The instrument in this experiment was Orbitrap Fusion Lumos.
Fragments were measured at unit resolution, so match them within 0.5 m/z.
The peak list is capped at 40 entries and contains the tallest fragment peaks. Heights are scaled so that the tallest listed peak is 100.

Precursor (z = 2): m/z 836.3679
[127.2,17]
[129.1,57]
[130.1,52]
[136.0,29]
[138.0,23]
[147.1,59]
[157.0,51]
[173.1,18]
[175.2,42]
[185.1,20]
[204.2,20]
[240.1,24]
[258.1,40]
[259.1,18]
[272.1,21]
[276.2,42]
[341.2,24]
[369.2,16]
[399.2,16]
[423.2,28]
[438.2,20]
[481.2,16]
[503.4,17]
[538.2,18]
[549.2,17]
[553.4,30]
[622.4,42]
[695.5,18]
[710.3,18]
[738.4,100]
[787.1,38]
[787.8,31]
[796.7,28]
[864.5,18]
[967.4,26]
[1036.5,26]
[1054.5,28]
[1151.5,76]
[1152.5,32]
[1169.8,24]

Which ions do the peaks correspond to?
147.1 is y1 +K, 276.2 is y2 +E, 423.2 is y3 +F, 538.2 is y4 +D, 710.3 is y6 +GD, 185.1 is b2 +AL, 438.2 is b4 +PR, 553.4 is b5 +D, 129.1 is y1-H2O, 622.4 is b6-H3PO4, 864.5 is b8-H3PO4, 1036.5 is b10-H3PO4, 1151.5 is b11-H3PO4, 157.0 is a2, 787.1 is parent-H3PO4++, 1152.5 is b11-H3PO4 M+1

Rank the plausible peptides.
ALPRDS[Phospho]LEGDDFEK
Assignment confidence: 0.99

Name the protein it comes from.
Islet cell autoantigen 1-like protein (Ica1l, Q3TY65), residues 311 to 324.